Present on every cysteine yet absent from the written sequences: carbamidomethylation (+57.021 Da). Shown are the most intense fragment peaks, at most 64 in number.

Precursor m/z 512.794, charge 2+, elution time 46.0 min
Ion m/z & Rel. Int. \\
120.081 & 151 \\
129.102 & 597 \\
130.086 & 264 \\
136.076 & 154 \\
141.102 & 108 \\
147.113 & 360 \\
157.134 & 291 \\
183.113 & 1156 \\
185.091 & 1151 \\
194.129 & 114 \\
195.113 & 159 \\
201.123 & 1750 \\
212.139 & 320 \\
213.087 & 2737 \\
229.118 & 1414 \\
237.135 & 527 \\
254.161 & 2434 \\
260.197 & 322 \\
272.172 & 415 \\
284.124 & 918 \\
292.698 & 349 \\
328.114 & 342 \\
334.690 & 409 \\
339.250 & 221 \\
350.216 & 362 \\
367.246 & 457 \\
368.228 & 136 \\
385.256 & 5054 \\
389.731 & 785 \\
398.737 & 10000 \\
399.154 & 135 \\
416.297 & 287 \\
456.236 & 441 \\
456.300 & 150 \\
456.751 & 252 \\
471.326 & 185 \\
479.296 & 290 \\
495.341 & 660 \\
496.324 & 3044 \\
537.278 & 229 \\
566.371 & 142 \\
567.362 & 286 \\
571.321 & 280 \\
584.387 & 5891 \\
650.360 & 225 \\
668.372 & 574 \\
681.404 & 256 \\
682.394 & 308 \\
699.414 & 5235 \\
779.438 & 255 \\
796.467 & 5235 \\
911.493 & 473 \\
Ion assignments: y_1 (147.113) | y_2 (260.197) | y_3 (416.297) | y_5 (584.387) | y_5²⁺ (292.698) | y_6 (699.414) | y_7 (796.467) | y_7²⁺ (398.737) | y_8 (911.493) | b_2 (229.118) | y_1-H2O (129.102) | y_1-NH3 (130.086) | y_4-H2O (495.341) | y_4-NH3 (496.324) | y_5-NH3 (567.362) | y_6-H2O (681.404) | y_6-NH3 (682.394) | y_7-NH3 (779.438) | y_7-H2O²⁺ (389.731) | a_2 (201.123) | int. DP-CO (185.091) | int. DP (213.087) | int. PR (254.161) | int. PDA (284.124) | int. DPD (328.114) | int. PRI (367.246) | int. PDAPR (537.278) | int. PDAPRI (650.360)
Candidate: LDPDAPRIK (very strong)
Calculated mass: 1023.5713 Da; Share of listed intensity explained: 79%; From protein: Platelet basic protein (PPBP, P02775); Precursor neutral mass: 1023.573 Da; Order not shown by the fragments: A5-P6

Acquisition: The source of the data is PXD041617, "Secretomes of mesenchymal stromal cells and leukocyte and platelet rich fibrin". The sample derives from Homo sapiens. Recorded for this sample: material: L-PRF conditioned medium; extract: conditioned medium, 3 kDa ultrafiltration. The protease here was trypsin. Instrument used: LTQ Orbitrap Elite. Fragmentation used: HCD.